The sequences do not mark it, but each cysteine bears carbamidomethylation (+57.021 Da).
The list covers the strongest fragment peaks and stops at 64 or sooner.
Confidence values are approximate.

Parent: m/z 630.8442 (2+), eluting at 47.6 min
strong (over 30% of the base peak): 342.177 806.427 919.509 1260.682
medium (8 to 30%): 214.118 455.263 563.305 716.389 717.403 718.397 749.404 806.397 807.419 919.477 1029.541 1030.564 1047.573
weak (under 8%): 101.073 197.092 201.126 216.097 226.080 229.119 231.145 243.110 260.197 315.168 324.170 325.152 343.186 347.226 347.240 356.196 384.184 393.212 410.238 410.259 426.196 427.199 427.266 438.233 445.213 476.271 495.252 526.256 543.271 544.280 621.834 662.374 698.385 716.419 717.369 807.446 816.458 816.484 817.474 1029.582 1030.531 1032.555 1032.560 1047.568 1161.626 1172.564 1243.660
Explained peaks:
260.20  y2 +IK
347.23  y3 +S
476.27  y4 +E
563.31  y5 +S
662.37  y6 +V
749.40  y7 +S
806.43  y8 +G
919.51  y9 +I
1047.57  y10 +Q
214.12  b2 +VN
342.18  b3 +Q
455.26  b4 +I
698.39  b7 +GSV
1030.53  y10-NH3
197.09  b2-NH3
324.17  b3-H2O
325.15  b3-NH3
438.23  b4-NH3
495.25  b5-NH3
427.27  a4
621.83  parent-H2O^2
1260.68  parent
243.11  int(NQ)
356.20  int(NQI)
Ranking:
1. VNQIGSVSESIK - 99%
Mods: none; Elemental formula: C53H93N15O20; Precursor mass error: +1.4 ppm; Explained intensity: 58%; Bonds covered: 9 of 11; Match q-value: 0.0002; From protein: Enolase (ENO, Q27655); Protein positions: 344-355; Protein's organism: Fasciola hepatica

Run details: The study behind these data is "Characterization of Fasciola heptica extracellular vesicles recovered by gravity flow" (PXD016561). The origin of the sample is Fasciola hepatica. The sample: material: extracellular vesicles from excretory-secretory products; time: adult stage, 5 h culture; extract: gravity flow dialysis isolation. Digested with trypsin.